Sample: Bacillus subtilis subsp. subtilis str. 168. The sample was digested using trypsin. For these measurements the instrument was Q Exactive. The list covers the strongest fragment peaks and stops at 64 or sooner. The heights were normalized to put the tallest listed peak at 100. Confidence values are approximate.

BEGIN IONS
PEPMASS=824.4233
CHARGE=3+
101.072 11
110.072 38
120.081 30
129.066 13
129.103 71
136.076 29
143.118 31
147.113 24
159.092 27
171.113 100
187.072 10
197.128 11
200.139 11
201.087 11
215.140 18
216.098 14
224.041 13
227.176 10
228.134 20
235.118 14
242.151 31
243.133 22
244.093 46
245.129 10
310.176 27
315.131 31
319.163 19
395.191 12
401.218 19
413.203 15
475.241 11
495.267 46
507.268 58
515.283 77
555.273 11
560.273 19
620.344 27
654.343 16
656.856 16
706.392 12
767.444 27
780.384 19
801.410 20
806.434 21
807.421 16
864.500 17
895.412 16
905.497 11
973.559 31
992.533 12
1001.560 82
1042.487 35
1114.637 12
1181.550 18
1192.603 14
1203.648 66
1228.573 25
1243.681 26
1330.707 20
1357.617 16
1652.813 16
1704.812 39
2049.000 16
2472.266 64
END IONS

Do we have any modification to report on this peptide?
Yes, the peptide carries cyclisation to pyroglutamate on the N-terminus.

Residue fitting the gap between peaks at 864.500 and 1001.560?
The residue matching the gap of 137.060 is histidine (H), residue mass 137.059.

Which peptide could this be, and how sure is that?
#1 (pyro)-QFGIKPIPHIESVFDGGENIYK | 0.99

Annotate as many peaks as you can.
101.072 -> immonium Q; 110.072 -> immonium H; 120.081 -> immonium F; 129.103 -> y1-H2O; 136.076 -> immonium Y; 147.113 -> y1; 244.093 -> internal GGE; 310.176 -> y2; 656.856 -> b12-H2O^2; 706.392 -> b13-H2O^2; 767.444 -> b7; 780.384 -> y7; 864.500 -> b8; 895.412 -> y8; 973.559 -> a9; 1001.560 -> b9; 1042.487 -> y9; 1114.637 -> b10; 1228.573 -> y11; 1243.681 -> b11; 1330.707 -> b12; 1357.617 -> y12; 1704.812 -> y15; 2049.000 -> b19

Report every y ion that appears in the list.
y1, y2, y7, y8, y9, y11, y12 and y15.

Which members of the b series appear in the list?
b7, b8, b9, b10, b11, b12 and b19.

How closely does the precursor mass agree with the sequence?
Theoretical m/z = 824.4250, thus error = -2.1 ppm.